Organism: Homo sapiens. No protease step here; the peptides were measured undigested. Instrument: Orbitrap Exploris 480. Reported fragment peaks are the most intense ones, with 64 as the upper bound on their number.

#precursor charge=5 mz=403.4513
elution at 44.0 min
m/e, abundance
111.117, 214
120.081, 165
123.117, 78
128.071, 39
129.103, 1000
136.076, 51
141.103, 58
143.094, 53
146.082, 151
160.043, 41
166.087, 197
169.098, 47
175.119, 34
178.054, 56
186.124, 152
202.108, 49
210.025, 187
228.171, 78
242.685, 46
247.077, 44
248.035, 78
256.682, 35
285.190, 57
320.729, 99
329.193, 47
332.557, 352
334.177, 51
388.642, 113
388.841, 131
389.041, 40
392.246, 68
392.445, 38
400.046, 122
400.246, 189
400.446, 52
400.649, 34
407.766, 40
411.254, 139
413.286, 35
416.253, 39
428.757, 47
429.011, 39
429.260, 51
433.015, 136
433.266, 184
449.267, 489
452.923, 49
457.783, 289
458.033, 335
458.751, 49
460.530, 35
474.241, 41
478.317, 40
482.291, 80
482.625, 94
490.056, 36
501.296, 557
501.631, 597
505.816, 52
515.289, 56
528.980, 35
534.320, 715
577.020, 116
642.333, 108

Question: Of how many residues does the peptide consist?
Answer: Residue count: 19.

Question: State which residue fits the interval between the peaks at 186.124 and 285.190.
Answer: Spacing 99.066 -> valine (V), residue mass 99.068.

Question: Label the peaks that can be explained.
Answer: y1 +R 175.12, y7 2+ 407.77, y10 3+ +FGR 392.25, y11 3+ +G 411.25, y12 3+ +N 449.27, y13 3+ +V 482.29, y14 3+ +G 501.30, y15 3+ +V 534.32, y16 3+ +K 577.02, b2 +GK 186.12, b3 +V 285.19, b4 +K 413.29, b5 2+ +V 256.68, y9-NH3 2+ 505.82, b2-NH3 169.10, prec-NH3 5+ 400.05, immonium F 120.08, prec-NH3 5+ iso1 400.25, prec-NH3 5+ iso2 400.45, prec-NH3 5+ iso3 400.65, y13 3+ iso1 482.63, y14 3+ iso1 501.63

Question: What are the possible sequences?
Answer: GKVKVGVNGFGRIGRLVTR
P(correct): 99%

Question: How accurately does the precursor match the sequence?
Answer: Theoretical m/z = 403.4497, thus error = +4.1 ppm.

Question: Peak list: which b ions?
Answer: b2, b3, b4 and b5.

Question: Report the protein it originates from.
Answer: Glyceraldehyde-3-phosphate dehydrogenase (GAPDH, P04406), residues 2 to 20.

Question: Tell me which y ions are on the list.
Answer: y1, y7, y10, y11, y12, y13, y14, y15 and y16.